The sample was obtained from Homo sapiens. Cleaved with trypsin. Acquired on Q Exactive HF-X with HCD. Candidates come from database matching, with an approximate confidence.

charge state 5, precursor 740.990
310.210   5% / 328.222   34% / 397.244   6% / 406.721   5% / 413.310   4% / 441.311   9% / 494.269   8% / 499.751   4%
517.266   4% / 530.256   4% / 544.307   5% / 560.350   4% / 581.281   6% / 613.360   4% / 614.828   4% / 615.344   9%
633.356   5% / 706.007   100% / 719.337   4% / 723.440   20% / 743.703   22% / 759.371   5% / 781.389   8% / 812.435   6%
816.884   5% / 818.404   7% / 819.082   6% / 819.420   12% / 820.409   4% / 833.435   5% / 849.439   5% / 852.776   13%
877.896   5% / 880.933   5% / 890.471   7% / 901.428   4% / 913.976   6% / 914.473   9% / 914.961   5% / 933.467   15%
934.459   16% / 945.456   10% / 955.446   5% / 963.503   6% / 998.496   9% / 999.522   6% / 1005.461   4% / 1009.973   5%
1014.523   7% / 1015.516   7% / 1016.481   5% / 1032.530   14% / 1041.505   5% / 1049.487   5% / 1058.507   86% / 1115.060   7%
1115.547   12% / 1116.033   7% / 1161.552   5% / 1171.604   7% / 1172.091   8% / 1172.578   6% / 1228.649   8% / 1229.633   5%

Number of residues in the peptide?
Number of residues: 33.

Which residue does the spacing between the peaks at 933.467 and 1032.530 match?
Delta = 99.063; match: valine (V) (residue mass 99.068).

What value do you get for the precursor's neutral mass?
In daltons, 3699.914, from (m/z − 1.00728) × 5.

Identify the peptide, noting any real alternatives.
1) TLLSFAQGDVITLLIPEEKDGWLYGEHDVSKAR 0.99

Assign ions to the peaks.
560.350: y(5), 812.435: y(7), 406.721: y(7) 2+, 998.496: y(9), 499.751: y(9) 2+, 1161.552: y(10), 581.281: y(10) 2+, 759.371: y(13) 2+, 816.884: y(14) 2+, 880.933: y(15) 2+, 945.456: y(16) 2+, 1009.973: y(17) 2+, 1058.507: y(18) 2+, 706.007: y(18) 3+, 1115.060: y(19) 2+, 743.703: y(19) 3+, 1171.604: y(20) 2+, 781.389: y(20) 3+, 819.082: y(21) 3+, 852.776: y(22) 3+, 890.471: y(23) 3+, 328.222: b(3), 633.356: b(6), 933.467: b(9), 1032.530: b(10), 1049.487: y(18)-H2O 2+, 310.210: b(3)-H2O, 397.244: b(4)-H2O, 544.307: b(5)-H2O, 615.344: b(6)-H2O, 1014.523: b(10)-H2O, 1015.516: b(10)-NH3, 1228.649: b(12)-H2O, 1229.633: b(12)-NH3, 819.420: y(21) 3+ iso1

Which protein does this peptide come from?
BAR/IMD domain-containing adapter protein 2-like 1 (BAIAP2L1, Q9UHR4), residues 357 to 389.

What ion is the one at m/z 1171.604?
m/z 1171.604 is y(20) 2+: the last 20 residues (LIPEEKDGWLYGEHDVSKAR), charge 2+.

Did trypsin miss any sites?
2 found, after K19 and K31.

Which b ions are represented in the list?
b3, b6, b9 and b10.